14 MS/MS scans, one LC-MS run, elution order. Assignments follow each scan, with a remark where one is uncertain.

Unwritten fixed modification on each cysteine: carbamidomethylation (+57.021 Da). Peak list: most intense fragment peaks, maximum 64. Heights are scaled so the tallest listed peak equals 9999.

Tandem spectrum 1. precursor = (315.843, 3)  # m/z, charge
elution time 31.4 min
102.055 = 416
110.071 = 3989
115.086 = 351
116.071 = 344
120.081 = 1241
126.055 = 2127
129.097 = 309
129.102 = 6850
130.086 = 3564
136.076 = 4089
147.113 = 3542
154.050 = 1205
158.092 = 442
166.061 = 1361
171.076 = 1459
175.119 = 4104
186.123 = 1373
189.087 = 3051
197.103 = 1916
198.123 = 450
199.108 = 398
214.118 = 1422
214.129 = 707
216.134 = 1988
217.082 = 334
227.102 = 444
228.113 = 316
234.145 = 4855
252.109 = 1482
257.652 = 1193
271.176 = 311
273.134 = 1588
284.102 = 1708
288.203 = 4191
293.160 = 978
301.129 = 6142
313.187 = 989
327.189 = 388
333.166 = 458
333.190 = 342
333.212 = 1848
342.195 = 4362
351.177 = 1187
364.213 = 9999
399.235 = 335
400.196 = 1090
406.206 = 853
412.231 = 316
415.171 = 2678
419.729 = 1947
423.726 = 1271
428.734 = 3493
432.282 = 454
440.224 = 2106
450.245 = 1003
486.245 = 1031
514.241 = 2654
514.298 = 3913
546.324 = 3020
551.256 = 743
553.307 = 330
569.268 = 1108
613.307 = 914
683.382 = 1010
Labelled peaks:
110.071: imm. H
129.102: y1-H2O+
130.086: y1-NH3+
136.076: imm. Y
147.113: y1+
216.134: y2-H2O+
234.145: y2+
313.187: NVV internal
333.190: y6-H2O++
333.212: y3+
342.195: y6++
351.177: HNV internal
400.196: b3+
415.171: YHN internal
423.726: y7++
432.282: y4+
450.245: HNVV internal
486.245: a4+
514.241: b4+
546.324: y5+
613.307: b5+
683.382: y6+
Likeliest peptide: VYHNVVSK
Probability correct: 99%
Competing matches: none in contention
PTMs: none
Theoretical neutral mass: 944.5080 Da
Matched intensity: 44%

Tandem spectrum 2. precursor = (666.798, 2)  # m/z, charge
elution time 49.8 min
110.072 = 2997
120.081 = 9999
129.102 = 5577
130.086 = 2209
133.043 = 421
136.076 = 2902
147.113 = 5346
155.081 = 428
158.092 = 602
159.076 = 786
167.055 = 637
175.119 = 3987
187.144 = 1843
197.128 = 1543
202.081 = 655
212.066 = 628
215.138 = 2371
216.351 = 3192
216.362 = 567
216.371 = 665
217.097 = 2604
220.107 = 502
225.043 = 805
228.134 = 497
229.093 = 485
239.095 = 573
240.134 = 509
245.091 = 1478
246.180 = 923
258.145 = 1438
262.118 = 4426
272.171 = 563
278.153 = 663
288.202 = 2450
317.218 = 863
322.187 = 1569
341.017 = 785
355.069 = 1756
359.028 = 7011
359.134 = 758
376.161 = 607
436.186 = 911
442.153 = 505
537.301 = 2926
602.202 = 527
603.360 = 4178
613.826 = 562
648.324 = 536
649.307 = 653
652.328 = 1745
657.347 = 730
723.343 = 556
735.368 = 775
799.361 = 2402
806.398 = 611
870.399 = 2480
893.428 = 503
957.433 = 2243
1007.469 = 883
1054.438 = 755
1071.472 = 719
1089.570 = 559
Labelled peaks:
120.081: imm. F
129.102: y1-H2O+
130.086: y1-NH3+
136.076: imm. Y
147.113: y1+
159.076: SA internal
202.081: NS internal
229.093: NN internal
245.091: b2-NH3+
246.180: y2+
262.118: b2+
317.218: y3+
359.134: b3-NH3+
376.161: b3+
537.301: y5+
652.328: y6+
735.368: y7-CH4SO+
799.361: y7+
806.398: y8-CH4SO+
870.399: y8+
893.428: y9-CH4SO+
957.433: y9+
1054.438: y10-NH3+
1071.472: y10+
Likeliest peptide: FNNSAM(ox)DGYAVK
Probability correct: 99%
Competing matches: none in contention
PTMs: oxidation on M6
Theoretical neutral mass: 1331.5816 Da
Matched intensity: 50%

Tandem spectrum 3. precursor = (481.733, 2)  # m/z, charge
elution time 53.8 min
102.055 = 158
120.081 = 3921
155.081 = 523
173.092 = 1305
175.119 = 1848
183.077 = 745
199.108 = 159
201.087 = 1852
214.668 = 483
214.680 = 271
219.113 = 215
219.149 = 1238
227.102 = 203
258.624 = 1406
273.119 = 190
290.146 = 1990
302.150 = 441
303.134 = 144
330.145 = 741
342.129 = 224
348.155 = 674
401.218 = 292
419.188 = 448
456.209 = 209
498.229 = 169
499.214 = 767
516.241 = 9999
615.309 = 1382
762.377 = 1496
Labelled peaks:
102.055: a1+
120.081: imm. F
173.092: a2+
175.119: y1+
183.077: b2-H2O+
199.108: PE-CO internal
201.087: b2+
219.113: AF internal
227.102: PE internal
258.624: y4++
273.119: y2-NH3+
290.146: y2+
330.145: b3-H2O+
342.129: PED internal
348.155: b3+
419.188: y3+
498.229: y4-H2O+
499.214: y4-NH3+
516.241: y4+
615.309: y5+
762.377: y6+
Likeliest peptide: EAFVPEDR
Probability correct: 99%
Competing matches: none in contention
PTMs: none
Theoretical neutral mass: 961.4505 Da
Matched intensity: 89%

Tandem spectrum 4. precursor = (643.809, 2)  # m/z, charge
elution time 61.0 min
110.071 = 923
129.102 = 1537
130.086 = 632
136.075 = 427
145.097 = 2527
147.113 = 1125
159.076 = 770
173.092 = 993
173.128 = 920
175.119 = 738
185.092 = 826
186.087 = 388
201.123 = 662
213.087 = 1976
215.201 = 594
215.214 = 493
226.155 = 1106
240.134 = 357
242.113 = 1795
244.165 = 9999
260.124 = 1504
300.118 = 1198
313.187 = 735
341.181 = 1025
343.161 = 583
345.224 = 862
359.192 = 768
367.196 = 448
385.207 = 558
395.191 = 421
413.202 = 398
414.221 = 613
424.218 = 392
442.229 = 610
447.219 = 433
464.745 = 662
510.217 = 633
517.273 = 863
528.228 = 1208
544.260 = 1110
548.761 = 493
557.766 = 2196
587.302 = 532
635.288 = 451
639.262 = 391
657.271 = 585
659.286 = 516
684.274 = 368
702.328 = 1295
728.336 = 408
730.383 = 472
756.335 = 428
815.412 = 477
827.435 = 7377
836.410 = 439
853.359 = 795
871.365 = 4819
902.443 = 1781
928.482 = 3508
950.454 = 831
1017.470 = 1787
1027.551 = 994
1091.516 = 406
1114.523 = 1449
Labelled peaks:
129.102: y1-H2O+
130.086: y1-NH3+
145.097: a2+
147.113: y1+
173.092: b2+
226.155: y2-H2O+
244.165: y2+
300.118: PDS internal
341.181: y3-H2O+
359.192: y3+
413.202: PDSL internal
528.228: PDSLD internal
548.761: y10-H2O++
557.766: y10++
587.302: y5+
657.271: PDSLDE internal
702.328: y6+
815.412: y7+
902.443: y8+
1017.470: y9+
1114.523: y10+
Likeliest peptide: TAPDSLDEVDPK
Probability correct: 99%
Competing matches: none in contention
PTMs: none
Theoretical neutral mass: 1285.6038 Da
Matched intensity: 43%

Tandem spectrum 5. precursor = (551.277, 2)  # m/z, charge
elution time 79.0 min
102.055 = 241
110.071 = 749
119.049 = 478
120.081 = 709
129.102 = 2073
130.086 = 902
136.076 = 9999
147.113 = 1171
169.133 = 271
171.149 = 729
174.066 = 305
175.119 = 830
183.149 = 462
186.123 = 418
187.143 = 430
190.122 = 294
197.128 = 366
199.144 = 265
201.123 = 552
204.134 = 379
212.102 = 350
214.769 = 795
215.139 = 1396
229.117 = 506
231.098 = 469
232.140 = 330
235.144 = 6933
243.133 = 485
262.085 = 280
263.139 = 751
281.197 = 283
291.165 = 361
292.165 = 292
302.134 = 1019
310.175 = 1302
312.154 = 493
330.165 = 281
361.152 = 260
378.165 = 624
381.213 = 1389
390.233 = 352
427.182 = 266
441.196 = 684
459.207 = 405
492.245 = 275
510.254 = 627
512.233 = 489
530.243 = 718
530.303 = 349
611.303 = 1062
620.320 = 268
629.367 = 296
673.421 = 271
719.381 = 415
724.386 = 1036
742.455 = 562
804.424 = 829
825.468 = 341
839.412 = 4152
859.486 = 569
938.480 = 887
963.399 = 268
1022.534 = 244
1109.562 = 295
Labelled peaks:
102.055: imm. E
129.102: y1-H2O+
130.086: y1-NH3+
136.076: imm. Y
147.113: y1+
187.143: LT-CO internal
197.128: LT-H2O internal
201.123: DL-CO internal
215.139: LT internal
229.117: DL internal
231.098: TE internal
235.144: a2+
263.139: b2+
292.165: y2-H2O+
302.134: TEA internal
310.175: y2+
312.154: DLT-H2O internal
330.165: DLT internal
378.165: b3+
381.213: y3+
459.207: DLTE internal
492.245: y4-H2O+
510.254: y4+
611.303: y5+
724.386: y6+
839.412: y7+
938.480: y8+
Likeliest peptide: YVDLTEAYK
Probability correct: 99%
Competing matches: none in contention
PTMs: none
Theoretical neutral mass: 1100.5390 Da
Matched intensity: 71%

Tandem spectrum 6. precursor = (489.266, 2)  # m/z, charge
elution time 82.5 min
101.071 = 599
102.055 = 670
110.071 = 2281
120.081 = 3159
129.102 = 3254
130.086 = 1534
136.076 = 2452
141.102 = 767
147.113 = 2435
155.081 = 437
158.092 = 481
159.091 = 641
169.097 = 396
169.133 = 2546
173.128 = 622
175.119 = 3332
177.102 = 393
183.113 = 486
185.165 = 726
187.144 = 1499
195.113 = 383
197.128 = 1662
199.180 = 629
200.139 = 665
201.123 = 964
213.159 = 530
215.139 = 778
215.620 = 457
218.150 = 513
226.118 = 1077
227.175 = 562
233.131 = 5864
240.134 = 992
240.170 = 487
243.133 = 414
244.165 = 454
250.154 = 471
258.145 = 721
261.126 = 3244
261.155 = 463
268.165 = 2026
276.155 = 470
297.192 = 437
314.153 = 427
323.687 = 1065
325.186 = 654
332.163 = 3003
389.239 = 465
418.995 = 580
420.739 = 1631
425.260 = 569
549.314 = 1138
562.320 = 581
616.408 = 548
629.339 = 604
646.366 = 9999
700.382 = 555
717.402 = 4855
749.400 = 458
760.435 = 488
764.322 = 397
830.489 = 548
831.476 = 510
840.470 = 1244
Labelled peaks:
120.081: imm. F
141.102: AP-CO internal
155.081: PG internal
158.092: y1-NH3+
169.097: AP internal
175.119: y1+
197.128: b2-CH4SO+
226.118: APG internal
233.131: a2+
261.126: b2+
268.165: b3-CH4SO+
314.153: b3-H2O+
323.687: y6++
325.186: PGAV internal
332.163: b3+
549.314: y5+
629.339: y6-NH3+
646.366: y6+
700.382: y7-NH3+
717.402: y7+
830.489: y8+
Likeliest peptide: M(ox)IAPGAVFR
Probability correct: 98%
Competing matches: none in contention
PTMs: oxidation on M1
Theoretical neutral mass: 976.5164 Da
Matched intensity: 54%

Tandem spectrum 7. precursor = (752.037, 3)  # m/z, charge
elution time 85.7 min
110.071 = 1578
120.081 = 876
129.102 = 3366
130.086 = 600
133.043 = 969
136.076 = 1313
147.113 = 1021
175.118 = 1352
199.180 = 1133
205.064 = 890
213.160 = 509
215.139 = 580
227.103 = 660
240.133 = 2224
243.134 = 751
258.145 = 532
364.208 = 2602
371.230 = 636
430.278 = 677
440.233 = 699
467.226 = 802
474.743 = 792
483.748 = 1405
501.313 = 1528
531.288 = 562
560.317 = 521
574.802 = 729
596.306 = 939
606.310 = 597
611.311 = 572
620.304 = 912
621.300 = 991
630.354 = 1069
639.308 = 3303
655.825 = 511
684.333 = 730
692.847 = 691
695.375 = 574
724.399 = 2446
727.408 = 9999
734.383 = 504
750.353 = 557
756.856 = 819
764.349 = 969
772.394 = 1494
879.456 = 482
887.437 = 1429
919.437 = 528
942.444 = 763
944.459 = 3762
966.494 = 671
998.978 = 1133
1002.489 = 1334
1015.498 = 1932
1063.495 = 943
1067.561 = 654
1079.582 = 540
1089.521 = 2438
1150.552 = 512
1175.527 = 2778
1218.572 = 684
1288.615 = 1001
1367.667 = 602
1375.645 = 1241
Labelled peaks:
110.071: imm. H
133.043: imm. C(cam)
175.118: y1+
215.139: EI-CO internal
227.103: PE internal
240.133: b2-H2O+
243.134: EI internal
258.145: b2+
364.208: y7++
371.230: b3+
430.278: y4+
440.233: b7++
467.226: EHSL internal
474.743: b8-H2O++
483.748: b8++
501.313: y5+
531.288: b9-H2O++
620.304: b10++
630.354: y6+
655.825: b11++
684.333: b12++
727.408: y7+
756.856: y14++
764.349: b13++
879.456: b7+
887.437: y8+
942.444: y17++
944.459: y9+
966.494: b8+
998.978: y18++
1015.498: y10+
1063.495: y19++
1079.582: b9+
1175.527: y11+
1288.615: y12+
1367.667: b12+
1375.645: y13+
Likeliest peptide: KEILEEHSLCAGCPEAAALR
Probability correct: 80%
Competing matches: KELLEEHSLCAGCPEAAALR (confidence 20%)
Leucine and isoleucine cannot be told apart here.

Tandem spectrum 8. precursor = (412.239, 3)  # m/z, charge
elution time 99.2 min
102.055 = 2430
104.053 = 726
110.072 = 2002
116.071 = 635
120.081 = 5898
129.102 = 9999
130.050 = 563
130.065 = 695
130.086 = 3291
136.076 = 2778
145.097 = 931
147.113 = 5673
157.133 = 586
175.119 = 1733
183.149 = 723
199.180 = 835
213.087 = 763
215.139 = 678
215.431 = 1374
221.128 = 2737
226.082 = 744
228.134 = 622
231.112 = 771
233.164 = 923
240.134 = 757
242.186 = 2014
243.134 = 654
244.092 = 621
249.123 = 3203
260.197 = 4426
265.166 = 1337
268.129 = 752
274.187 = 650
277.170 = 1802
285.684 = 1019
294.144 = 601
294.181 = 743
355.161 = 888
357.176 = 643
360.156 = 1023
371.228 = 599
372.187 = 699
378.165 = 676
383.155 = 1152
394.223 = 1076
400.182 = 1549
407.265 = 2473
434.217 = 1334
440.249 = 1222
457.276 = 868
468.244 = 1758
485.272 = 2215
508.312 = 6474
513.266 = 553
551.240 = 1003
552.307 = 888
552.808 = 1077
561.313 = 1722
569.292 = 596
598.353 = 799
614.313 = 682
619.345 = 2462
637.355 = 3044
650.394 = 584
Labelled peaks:
102.055: imm. E
120.081: imm. F
129.102: y1-H2O+
130.086: y1-NH3+
147.113: y1+
242.186: b2+
260.197: y2+
357.176: QEV internal
360.156: ETF-H2O internal
378.165: ETF internal
407.265: y3+
485.272: KQEV internal
508.312: y4+
552.307: y9-H2O++
552.808: y9-H2O++ iso1
561.313: y9++
598.353: b5+
619.345: y5-H2O+
637.355: y5+
Likeliest peptide: IKQEVETFLK
Probability correct: 99%
Competing matches: none in contention
PTMs: none
Theoretical neutral mass: 1233.6969 Da
Matched intensity: 55%

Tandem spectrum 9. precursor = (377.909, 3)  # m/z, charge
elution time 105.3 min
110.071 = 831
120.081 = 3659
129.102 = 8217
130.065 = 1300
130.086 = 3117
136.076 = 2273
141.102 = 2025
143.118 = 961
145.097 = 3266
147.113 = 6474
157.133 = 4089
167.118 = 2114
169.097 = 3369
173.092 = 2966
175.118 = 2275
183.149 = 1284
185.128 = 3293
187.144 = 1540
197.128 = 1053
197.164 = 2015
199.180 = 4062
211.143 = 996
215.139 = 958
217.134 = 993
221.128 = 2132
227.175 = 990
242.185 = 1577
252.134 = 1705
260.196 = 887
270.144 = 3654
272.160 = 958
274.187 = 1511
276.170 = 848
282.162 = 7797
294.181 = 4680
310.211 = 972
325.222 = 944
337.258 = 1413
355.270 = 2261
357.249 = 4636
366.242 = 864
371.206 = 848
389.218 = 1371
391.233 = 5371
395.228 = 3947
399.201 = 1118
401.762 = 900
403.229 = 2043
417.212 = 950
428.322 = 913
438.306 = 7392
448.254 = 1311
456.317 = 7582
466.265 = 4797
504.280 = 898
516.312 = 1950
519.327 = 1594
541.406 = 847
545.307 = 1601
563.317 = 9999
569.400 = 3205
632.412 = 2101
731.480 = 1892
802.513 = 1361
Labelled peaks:
120.081: imm. F
129.102: y1-H2O+
130.086: y1-NH3+
141.102: PA-CO internal
145.097: AT-CO internal
147.113: y1+
169.097: PA internal
173.092: AT internal
183.149: IP-CO internal
187.144: IT-CO internal
197.128: IT-H2O internal
199.180: LI-CO internal
211.143: IP internal
215.139: IT internal
227.175: LI internal
242.185: b2+
252.134: PAT-H2O internal
270.144: PAT internal
276.170: y2-H2O+
282.162: y5++
294.181: y2+
337.258: b3-H2O+
355.270: b3+
395.228: y3+
417.212: PATF internal
428.322: a4+
438.306: b4-H2O+
448.254: y4-H2O+
456.317: b4+
466.265: y4+
541.406: a5+
545.307: y5-H2O+
563.317: y5+
569.400: b5+
Likeliest peptide: KLITIPATFK
Probability correct: 55%
Competing matches: KLLTIPATFK (confidence 45%)
Leucine and isoleucine cannot be told apart here.

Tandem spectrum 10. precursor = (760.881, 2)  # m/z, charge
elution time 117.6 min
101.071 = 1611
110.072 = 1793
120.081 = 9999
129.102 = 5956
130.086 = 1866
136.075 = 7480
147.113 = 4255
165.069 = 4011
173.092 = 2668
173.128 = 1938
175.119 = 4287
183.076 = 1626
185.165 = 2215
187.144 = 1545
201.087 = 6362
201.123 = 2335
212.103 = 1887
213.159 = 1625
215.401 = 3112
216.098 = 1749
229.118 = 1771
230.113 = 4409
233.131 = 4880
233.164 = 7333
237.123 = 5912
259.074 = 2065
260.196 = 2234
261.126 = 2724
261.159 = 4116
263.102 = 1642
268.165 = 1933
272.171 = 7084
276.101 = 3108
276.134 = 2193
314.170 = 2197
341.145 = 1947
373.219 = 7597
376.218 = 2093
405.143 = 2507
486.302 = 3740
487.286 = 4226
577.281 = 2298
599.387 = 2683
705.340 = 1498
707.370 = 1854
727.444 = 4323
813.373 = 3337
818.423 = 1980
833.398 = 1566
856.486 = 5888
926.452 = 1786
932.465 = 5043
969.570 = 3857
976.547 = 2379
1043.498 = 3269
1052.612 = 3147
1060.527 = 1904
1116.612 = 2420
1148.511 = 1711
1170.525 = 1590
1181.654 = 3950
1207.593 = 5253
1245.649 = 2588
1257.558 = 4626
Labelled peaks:
101.071: imm. Q
175.119: y1+
212.103: b2-CH4SO+
259.074: b2-NH3+
272.171: y2+
276.101: b2+
341.145: b3-CH4SO+
373.219: y3+
405.143: b3+
486.302: y4+
599.387: y5+
727.444: y6+
856.486: y7+
969.570: y8+
1052.612: y9-CH4SO+
1116.612: y9+
1181.654: y10-CH4SO+
1245.649: y10+
Likeliest peptide: M(ox)QEM(ox)LEQLLTPR
Probability correct: 90%
Competing matches: none in contention
PTMs: oxidation on M1 and oxidation on M4
Theoretical neutral mass: 1519.7375 Da
Matched intensity: 30%

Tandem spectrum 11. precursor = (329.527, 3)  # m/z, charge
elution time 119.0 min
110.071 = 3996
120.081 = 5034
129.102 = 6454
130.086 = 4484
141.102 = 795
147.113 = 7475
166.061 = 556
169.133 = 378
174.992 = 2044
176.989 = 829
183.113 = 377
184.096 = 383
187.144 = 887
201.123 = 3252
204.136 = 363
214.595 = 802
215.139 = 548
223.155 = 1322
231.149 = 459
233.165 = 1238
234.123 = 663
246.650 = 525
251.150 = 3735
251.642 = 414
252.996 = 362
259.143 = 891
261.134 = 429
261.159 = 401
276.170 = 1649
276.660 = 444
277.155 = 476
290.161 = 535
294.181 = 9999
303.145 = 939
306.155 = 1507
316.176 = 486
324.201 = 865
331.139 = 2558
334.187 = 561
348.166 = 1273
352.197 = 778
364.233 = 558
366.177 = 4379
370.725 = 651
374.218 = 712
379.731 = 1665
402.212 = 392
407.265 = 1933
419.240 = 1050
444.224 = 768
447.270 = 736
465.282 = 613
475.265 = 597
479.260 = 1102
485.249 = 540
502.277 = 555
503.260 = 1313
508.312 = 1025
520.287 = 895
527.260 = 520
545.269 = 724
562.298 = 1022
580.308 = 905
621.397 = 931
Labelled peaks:
110.071: imm. H
120.081: imm. F
129.102: y1-H2O+
130.086: y1-NH3+
147.113: y1+
187.144: LT-CO internal
201.123: a2+
204.136: y3++
215.139: LT internal
223.155: LH-CO internal
233.165: IF-CO internal
251.150: LH internal
261.159: IF internal
276.170: y2-H2O+
277.155: y2-NH3+
294.181: y2+
334.187: HLT-H2O internal
348.166: b3-H2O+
352.197: HLT internal
364.233: LHL internal
366.177: b3+
370.725: y6-H2O++
379.731: y6++
407.265: y3+
465.282: LHLT internal
479.260: b4+
508.312: y4+
562.298: b5-H2O+
580.308: b5+
621.397: y5+
Likeliest peptide: DLHLTIFK
Probability correct: 99%
Competing matches: none in contention
PTMs: none
Theoretical neutral mass: 985.5597 Da
Matched intensity: 73%

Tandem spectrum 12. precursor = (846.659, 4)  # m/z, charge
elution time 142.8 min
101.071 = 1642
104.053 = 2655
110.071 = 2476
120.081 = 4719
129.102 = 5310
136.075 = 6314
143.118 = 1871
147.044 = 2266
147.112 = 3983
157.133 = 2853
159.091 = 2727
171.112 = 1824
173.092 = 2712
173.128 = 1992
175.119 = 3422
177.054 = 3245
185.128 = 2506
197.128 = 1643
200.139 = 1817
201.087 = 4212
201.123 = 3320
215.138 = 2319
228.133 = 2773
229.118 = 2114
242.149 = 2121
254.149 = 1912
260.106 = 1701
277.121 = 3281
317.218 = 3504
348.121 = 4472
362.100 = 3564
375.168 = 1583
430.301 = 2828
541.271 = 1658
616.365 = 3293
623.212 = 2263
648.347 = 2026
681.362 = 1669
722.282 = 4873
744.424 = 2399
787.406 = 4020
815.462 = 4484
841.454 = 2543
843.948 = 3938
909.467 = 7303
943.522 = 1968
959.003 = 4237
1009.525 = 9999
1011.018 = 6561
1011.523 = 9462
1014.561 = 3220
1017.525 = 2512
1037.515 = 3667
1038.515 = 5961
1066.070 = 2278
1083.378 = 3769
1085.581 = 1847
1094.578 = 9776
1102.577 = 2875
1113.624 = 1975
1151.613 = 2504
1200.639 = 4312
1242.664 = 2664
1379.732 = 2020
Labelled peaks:
101.071: imm. Q
104.053: imm. M
110.071: imm. H
129.102: y1-H2O+
143.118: IG-CO internal
147.112: y1+
171.112: IG internal
173.092: a2+
173.128: TV-CO internal
197.128: LT-H2O internal
200.139: QV-CO internal
201.087: b2+
201.123: TV internal
215.138: LT internal
228.133: QV internal
229.118: DI internal
317.218: y3+
348.121: b3+
362.100: MDD internal
375.168: M(ox)QV internal
430.301: y4+
616.365: y6+
623.212: b5+
681.362: y13-H2O++
722.282: b6+
744.424: y7+
787.406: y15++
815.462: y8+
843.948: y16++
909.467: y17++
943.522: y9+
959.003: y18++
1009.525: y19++
1014.561: y10+
1066.070: y20++
1083.378: b9+
1085.581: y21-H2O++
1094.578: y21++
1113.624: y11+
1242.664: y12+
1379.732: y13+
Likeliest peptide: AEM(ox)M(ox)QVMDDIGLTVMLGHHEVAQAQGEIGIK
Probability correct: 98%
Competing matches: none in contention
PTMs: oxidation on M3 and oxidation on M4
Theoretical neutral mass: 3382.6030 Da
Matched intensity: 63%

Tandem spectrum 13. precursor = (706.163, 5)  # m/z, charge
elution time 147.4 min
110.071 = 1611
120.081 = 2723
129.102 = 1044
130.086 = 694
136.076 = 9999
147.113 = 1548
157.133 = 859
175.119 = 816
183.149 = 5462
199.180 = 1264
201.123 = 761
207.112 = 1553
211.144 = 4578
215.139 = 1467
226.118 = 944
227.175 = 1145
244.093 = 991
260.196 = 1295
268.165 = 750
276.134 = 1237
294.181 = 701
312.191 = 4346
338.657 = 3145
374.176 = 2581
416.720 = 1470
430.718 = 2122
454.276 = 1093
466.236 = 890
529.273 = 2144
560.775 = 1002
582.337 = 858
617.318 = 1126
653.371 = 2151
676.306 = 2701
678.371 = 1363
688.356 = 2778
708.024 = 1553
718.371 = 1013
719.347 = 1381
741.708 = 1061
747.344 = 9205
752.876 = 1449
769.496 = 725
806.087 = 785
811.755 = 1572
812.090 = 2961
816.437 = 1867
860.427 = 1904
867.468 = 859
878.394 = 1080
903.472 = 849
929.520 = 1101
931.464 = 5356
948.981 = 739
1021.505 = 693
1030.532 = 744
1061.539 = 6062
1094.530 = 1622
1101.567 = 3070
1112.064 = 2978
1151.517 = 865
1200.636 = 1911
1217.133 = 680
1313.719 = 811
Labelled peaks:
110.071: imm. H
129.102: y1-H2O+
130.086: y1-NH3+
136.076: imm. Y
147.113: y1+
183.149: PI-CO internal
211.144: PI internal
215.139: IT internal
226.118: PQ internal
260.196: y2+
294.181: PIT-H2O internal
312.191: PIT internal
338.657: b6++
374.176: b7++
430.718: b8++
454.276: y4+
466.236: b9++
529.273: b5+
582.337: y5+
653.371: y6+
676.306: b6+
708.024: y19+++
719.347: a7+
741.708: y20+++
747.344: b7+
811.755: y22+++
812.090: y22+++ iso1
816.437: y7+
860.427: b8+
867.468: b9-CH4SO+
903.472: a9+
929.520: y8+
931.464: b9+
948.981: y17++
1030.532: b10-CH4SO+
1061.539: y19++
1094.530: b10+
1101.567: y10+
1112.064: y20++
1200.636: y11+
1217.133: y22++
1313.719: y12+
Likeliest peptide: RASVDM(ox)AIAYPITPQSEVMHLVGDIYAQGHIK
Probability correct: 99%
Competing matches: none in contention
PTMs: oxidation on M6
Theoretical neutral mass: 3525.7748 Da
Matched intensity: 79%

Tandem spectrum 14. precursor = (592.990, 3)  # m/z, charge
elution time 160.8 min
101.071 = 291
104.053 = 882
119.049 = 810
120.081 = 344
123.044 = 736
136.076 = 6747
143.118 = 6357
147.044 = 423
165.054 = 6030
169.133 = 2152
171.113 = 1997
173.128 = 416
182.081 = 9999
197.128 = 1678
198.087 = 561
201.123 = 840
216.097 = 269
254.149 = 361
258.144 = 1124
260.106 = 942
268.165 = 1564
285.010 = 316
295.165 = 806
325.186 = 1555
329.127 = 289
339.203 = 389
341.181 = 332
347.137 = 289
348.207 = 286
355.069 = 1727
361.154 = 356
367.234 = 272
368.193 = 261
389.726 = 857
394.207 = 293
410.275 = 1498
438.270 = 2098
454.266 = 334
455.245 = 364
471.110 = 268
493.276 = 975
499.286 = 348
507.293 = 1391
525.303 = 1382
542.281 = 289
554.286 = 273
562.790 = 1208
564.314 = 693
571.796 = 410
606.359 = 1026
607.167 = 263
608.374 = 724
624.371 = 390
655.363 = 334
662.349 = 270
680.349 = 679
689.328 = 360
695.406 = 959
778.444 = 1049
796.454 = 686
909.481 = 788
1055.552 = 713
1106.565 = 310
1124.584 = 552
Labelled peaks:
101.071: imm. Q
104.053: imm. M
136.076: imm. Y
143.118: a2+
169.133: PV-CO internal
171.113: b2+
173.128: LS-CO internal
182.081: y1+
197.128: PV internal
198.087: QS-H2O internal
201.123: LS internal
216.097: QS internal
258.144: GLS internal
260.106: MQ internal
268.165: b3+
295.165: y2+
325.186: PVAG internal
329.127: MQS-H2O internal
347.137: MQS internal
361.154: TMQ internal
367.234: b4+
410.275: a5+
438.270: b5+
525.303: PVAGLS internal
608.374: b7+
662.349: y6-H2O+
695.406: b8+
Likeliest peptide: GLPVAGLSVATMQSLGLY
Probability correct: 99%
Competing matches: none in contention
PTMs: none
Theoretical neutral mass: 1775.9492 Da
Matched intensity: 63%

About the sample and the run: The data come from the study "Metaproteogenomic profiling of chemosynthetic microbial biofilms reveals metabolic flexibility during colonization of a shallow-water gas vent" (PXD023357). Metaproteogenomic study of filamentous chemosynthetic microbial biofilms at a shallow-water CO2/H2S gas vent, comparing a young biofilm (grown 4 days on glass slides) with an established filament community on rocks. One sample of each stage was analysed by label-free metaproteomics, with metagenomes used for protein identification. Conditions of this sample: organism: microbial mat metagenome (Epsilon- and Gammaproteobacteria); material: filamentous microbial biofilm; setting: shallow-water marine gas vent, about 3 m depth; extract: total protein, Laemmli buffer and urea, in-gel trypsin digest; method: label-free nanoLC-MS/MS, C18, Q Exactive HF, data-dependent acquisition. The digesting enzyme was trypsin.